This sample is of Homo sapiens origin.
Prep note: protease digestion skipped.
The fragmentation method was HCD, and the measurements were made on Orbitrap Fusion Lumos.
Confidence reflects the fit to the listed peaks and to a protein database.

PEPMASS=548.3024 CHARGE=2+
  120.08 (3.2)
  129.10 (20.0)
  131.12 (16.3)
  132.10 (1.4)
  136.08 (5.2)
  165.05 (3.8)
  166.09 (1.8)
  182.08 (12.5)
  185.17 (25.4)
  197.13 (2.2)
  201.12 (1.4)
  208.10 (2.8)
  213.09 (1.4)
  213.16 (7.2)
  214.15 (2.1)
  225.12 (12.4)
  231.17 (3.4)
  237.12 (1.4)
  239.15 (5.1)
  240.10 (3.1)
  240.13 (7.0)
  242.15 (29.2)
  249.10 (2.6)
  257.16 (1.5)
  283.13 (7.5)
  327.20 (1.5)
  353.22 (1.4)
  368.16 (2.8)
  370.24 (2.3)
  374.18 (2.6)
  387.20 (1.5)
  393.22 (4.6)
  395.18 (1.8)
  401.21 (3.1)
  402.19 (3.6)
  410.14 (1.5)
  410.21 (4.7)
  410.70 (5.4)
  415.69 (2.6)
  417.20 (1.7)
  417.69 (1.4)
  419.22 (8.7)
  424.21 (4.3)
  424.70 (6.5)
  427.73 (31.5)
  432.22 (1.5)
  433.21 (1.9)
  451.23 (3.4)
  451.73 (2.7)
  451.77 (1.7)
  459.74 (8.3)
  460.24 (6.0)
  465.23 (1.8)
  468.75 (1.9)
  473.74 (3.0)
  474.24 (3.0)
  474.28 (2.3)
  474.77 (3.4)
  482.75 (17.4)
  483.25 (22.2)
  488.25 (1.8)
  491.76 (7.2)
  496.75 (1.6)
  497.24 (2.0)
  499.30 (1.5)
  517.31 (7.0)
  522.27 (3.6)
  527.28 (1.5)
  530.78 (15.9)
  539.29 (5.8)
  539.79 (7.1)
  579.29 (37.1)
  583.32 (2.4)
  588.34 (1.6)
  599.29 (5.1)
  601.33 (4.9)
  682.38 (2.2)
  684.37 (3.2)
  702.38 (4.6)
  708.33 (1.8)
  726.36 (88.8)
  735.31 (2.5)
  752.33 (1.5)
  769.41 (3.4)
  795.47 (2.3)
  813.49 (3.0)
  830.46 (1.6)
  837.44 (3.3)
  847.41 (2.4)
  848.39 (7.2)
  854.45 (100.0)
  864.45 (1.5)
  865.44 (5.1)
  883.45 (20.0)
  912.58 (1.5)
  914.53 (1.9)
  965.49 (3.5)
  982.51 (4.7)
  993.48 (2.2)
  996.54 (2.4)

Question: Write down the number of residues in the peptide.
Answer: It contains 9 residues.

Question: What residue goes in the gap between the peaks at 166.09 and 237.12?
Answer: Between the peaks lies a gap of 71.03, matching alanine (A), for which the residue mass is 71.04.

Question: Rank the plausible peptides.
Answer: LQKFGERAF, 99%

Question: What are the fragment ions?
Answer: 120.08 = immonium F, 166.09 = y1, 214.15 = a2, 225.12 = b2-NH3, 237.12 = y2, 242.15 = b2, 257.16 = int QK, 353.22 = b3-NH3, 370.24 = b3, 393.22 = y3, 419.22 = y7-NH3++, 427.73 = y7++, 482.75 = y8-H2O++, 483.25 = y8-NH3++, 491.76 = y8++, 499.30 = b4-H2O, 517.31 = b4, 522.27 = y4, 539.79 = p-NH3++, 579.29 = y5, 726.36 = y6, 854.45 = y7, 965.49 = y8-NH3, 982.51 = y8

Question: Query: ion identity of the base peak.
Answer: m/z 854.45 = y7; the last 7 residues (KFGERAF), charge 1+.

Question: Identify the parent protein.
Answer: Albumin (ALB, P02768), residues 227 to 235.

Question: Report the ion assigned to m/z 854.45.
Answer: Peak m/z 854.45 -> y7: the last 7 residues (KFGERAF), charge 1+.

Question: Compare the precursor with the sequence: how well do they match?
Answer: The expected m/z is 548.3009, making the error +2.7 ppm.